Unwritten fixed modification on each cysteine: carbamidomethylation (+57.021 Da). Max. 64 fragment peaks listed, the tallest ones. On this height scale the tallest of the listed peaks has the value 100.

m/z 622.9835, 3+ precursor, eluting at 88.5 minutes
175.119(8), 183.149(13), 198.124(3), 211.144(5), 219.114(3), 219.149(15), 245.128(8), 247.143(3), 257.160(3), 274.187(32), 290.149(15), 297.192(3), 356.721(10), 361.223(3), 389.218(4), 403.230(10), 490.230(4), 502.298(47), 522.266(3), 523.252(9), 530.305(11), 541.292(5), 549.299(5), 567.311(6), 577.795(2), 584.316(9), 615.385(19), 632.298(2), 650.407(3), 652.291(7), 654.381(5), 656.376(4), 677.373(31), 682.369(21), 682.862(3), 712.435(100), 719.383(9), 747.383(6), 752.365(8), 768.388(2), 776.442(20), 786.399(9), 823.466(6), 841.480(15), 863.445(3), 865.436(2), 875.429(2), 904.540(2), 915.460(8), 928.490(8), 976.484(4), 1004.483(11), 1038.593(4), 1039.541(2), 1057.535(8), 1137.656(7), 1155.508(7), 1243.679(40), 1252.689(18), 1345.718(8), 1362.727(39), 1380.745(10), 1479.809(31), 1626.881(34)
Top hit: AAFVQDVS[Phospho]KEPIVEVR
Confidence: 0.99
Modifications: phosphorylation on S8 | Formula: C80H132N21O28P | Monoisotopic mass: 1865.9288 Da | Precursor mass error: -0.1 ppm | Explained intensity: 59% | Cleavages seen: 10 of 15 | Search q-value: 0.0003 | Protein match: Neural cell adhesion molecule 1b isoform X1 (ncam1b, A0A6P6QXU8) | Residues: 792-807 | Neutral mass: 1865.929 Da
Annotation:
175.119,y1
183.149,int(PI-28)
211.144,int(PI)
219.114,int(AF)
219.149,int(FV-28)
247.143,int(FV)
257.160,y2-17
274.187,y2
290.149,b3
356.721,y6^2
361.223,a4
389.218,b4
403.230,y3
490.230,int(FVQD)
502.298,y4
577.795,b11-98^2
615.385,y5
632.298,b6
712.435,y6
823.466,y7-18
841.480,y7
928.490,b9-98
1038.593,y9-98
1057.535,b10-98
1137.656,y10-98
1155.508,b10
1252.689,y11-98
1380.745,y12-98
1479.809,y13-98
1626.881,y14-98

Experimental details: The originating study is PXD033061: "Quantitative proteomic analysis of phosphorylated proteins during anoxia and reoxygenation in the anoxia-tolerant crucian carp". Source organism: Carassius carassius. Experimental condition: material: brain; extract: phosphopeptides (TiO2 enrichment). enzyme=trypsin. The measurements were made on Q Exactive.